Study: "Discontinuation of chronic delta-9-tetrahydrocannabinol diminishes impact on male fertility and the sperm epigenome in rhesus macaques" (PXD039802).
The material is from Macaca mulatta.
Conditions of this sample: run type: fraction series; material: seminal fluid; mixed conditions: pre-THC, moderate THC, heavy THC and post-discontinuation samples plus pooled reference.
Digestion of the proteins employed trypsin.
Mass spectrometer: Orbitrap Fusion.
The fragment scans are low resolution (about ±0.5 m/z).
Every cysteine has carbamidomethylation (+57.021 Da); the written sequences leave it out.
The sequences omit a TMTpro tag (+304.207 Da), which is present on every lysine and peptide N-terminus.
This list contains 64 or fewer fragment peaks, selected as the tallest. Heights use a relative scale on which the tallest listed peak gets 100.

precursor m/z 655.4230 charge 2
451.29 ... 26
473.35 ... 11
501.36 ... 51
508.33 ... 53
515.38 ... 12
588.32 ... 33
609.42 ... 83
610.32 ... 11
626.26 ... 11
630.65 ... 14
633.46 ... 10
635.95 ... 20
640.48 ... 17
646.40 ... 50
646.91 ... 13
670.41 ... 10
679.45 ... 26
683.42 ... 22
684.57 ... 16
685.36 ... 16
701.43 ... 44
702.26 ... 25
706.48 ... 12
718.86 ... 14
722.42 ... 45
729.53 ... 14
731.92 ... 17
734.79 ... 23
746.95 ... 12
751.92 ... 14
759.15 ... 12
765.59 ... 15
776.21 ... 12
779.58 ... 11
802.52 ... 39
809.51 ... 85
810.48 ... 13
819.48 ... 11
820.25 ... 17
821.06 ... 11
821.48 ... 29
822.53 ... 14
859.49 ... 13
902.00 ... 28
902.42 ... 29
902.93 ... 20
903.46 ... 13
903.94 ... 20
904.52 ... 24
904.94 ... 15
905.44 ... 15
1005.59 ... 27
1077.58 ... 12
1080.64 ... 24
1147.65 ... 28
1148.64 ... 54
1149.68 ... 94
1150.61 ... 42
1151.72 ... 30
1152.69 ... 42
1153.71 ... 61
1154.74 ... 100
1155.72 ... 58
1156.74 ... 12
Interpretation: PVSLTGK
Reliability: almost certain, 98%
Mods: only the fixed ones
Formula: C47[13C]14H106N10[15N]4O16
Monoisotopic mass: 1308.8262 Da
Precursor mass error: +4.0 ppm
Backbone bonds with an ion: 5 of 6
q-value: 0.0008
Residues whose order the peaks leave open: P1-V2
Annotated peaks: 451.29 (y1 +K), 508.33 (y2 +G), 609.42 (y3 +T), 722.42 (y4 +L), 809.51 (y5 +S), 501.36 (b2 +PV), 588.32 (b3 +S), 701.43 (b4 +L), 802.52 (b5 +T), 859.49 (b6 +G), 683.42 (b4-18), 473.35 (a2), 646.40 (precursor-18^2), 610.32 (y3 iso1), 702.26 (b4 iso1), 810.48 (y5 iso1)